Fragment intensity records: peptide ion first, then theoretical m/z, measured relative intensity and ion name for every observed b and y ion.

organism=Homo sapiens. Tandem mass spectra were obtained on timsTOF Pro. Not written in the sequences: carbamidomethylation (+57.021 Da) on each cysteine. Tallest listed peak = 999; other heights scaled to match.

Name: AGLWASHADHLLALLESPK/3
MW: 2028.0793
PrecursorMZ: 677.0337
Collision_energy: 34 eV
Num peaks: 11
331.198 534 y3
499.266 292 b5
586.298 571 b6
636.828 999 b12 2+
686.408 465 y6
757.445 794 y7
765.917 763 y14 2+
801.436 689 y15 2+
870.529 608 y8
983.614 980 y9
1046.480 285 b10

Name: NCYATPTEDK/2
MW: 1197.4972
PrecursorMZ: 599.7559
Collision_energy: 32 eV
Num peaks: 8
391.182 751 y3
438.144 902 b3
509.181 620 b4
589.283 937 y5
690.330 152 y6
761.368 999 y7
808.329 827 b7
924.431 902 y8

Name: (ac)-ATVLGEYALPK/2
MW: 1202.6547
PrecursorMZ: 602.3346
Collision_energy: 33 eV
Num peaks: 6
244.166 999 y2
314.171 607 b3
484.277 352 b5
613.319 676 b6
777.414 193 y7
890.498 346 y8

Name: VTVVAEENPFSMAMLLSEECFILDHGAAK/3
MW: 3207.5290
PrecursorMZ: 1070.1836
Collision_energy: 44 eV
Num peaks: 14
300.192 784 b3
399.260 491 b4
598.294 603 y6
711.378 792 y7
728.383 844 b7
842.425 577 b8
952.966 723 y17 2+
1131.562 353 y10
1184.063 680 y21 2+
1241.084 577 y22 2+
1305.605 327 y23 2+
1370.127 999 y24 2+
1405.645 301 y25 2+
1476.679 241 y13

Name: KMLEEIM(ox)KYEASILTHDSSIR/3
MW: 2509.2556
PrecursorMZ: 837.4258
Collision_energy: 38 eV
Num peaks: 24
316.160 385 b5 2+
357.680 999 y6 2+
462.267 304 y4
577.294 396 y5
591.799 522 b9 2+
631.312 281 b5
656.320 539 b10 2+
691.838 706 b11 2+
714.353 919 y6
735.354 368 b12 2+
744.396 316 b6
746.376 321 y13 2+
810.423 413 y14 2+
815.401 678 y7
848.438 373 b14 2+
928.485 815 y8
967.492 121 b16 2+
1025.005 798 b17 2+
1041.569 333 y9
1068.521 678 b18 2+
1069.525 448 y18 2+
1126.067 626 y19 2+
1199.638 281 y11
1328.680 413 y12